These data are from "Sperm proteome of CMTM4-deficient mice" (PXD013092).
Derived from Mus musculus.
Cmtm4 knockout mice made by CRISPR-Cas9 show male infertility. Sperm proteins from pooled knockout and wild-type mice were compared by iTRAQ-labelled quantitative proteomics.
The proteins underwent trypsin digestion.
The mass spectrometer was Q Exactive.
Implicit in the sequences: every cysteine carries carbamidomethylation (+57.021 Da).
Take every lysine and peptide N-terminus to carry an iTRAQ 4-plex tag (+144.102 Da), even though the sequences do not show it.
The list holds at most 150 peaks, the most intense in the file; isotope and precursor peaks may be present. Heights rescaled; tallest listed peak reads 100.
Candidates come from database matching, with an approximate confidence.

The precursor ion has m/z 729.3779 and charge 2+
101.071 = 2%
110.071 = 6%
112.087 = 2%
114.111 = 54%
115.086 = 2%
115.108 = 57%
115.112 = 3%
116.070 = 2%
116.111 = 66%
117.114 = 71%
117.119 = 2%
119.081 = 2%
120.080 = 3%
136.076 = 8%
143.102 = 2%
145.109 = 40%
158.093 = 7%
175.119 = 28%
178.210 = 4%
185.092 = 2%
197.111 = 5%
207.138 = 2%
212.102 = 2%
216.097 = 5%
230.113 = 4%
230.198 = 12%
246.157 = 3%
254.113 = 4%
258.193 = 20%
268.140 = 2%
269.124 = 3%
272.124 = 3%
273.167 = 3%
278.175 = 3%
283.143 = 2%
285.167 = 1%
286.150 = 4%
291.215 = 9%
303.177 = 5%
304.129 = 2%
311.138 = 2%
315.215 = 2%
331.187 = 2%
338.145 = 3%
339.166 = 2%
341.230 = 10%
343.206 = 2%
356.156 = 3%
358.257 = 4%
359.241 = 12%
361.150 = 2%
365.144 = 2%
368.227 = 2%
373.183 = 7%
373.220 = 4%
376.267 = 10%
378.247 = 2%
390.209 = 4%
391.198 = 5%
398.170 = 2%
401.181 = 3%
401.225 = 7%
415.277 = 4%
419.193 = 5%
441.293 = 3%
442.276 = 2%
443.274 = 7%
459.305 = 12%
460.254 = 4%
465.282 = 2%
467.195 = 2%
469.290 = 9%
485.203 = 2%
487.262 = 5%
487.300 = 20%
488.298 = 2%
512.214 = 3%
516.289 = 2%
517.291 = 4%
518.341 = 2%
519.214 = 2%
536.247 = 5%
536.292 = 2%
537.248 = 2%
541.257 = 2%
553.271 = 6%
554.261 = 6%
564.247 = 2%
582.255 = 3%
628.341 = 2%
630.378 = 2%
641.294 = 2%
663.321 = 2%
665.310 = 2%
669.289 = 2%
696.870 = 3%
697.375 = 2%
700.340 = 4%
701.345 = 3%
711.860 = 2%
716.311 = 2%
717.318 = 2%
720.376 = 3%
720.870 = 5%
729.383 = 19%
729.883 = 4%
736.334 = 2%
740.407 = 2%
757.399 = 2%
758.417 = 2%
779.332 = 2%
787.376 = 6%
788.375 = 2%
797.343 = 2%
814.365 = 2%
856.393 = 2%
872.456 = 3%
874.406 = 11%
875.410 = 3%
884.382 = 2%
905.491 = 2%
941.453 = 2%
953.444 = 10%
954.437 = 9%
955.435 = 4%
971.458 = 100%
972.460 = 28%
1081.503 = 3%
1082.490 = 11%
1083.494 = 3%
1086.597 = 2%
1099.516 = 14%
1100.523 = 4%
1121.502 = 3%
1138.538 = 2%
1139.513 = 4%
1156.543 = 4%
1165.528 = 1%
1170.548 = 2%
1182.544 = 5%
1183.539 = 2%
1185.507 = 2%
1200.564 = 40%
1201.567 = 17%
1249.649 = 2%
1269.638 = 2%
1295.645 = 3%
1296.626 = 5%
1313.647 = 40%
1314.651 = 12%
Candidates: {"LTQPSSFYSQR": "99%"}
Modified residues: only the fixed ones | Calculated mass: 1456.7432 Da | Cleavages seen: 10 of 10 | Organism: Mus musculus | Measured neutral mass: 1456.741 Da | Residues the ladder does not order: none
Ion assignments:
101.071: imm Q
112.087: imm R-NH3
114.111: reporter ion
115.108: reporter ion
115.112: reporter ion
116.111: reporter ion
117.114: reporter ion
117.119: reporter ion
120.080: imm F
136.076: imm Y
145.109: cleaved tag
158.093: y1-NH3+
175.119: y1+
185.092: int. PS
212.102: int. TQ-H2O
216.097: int. SQ
230.113: int. TQ
230.198: a1+
254.113: int. PSS-H2O
258.193: b1+
272.124: int. PSS
283.143: int. FY-CO
285.167: y2-H2O+
286.150: y2-NH3+
303.177: y2+
311.138: int. FY
341.230: b2-H2O+
359.241: b2+
373.183: y3-NH3+
390.209: y3+
398.170: int. SFY
419.193: int. PSSF
459.305: a3+
469.290: b3-H2O+
485.203: int. SSFY
487.300: b3+
536.247: y4-NH3+
537.248: y4-NH3+ 13C
541.257: y9-H2O++
553.271: y4+
582.255: int. PSSFY
669.289: int. PSSFYS
700.340: y5+
701.345: y5+ 13C
720.376: precursor-H2O++
720.870: precursor-NH3++
729.383: precursor++
729.883: precursor++ 13C
740.407: b6-H2O+
758.417: b6+
787.376: y6+
788.375: y6+ 13C
856.393: y7-H2O+
874.406: y7+
875.410: y7+ 13C
905.491: b7+
953.444: y8-H2O+
971.458: y8+
972.460: y8+ 13C
1081.503: y9-H2O+
1082.490: y9-NH3+
1083.494: y9-NH3+ 13C
1099.516: y9+
1100.523: y9+ 13C
1182.544: y10-H2O+
1183.539: y10-H2O+ 13C
1200.564: y10+
1201.567: y10+ 13C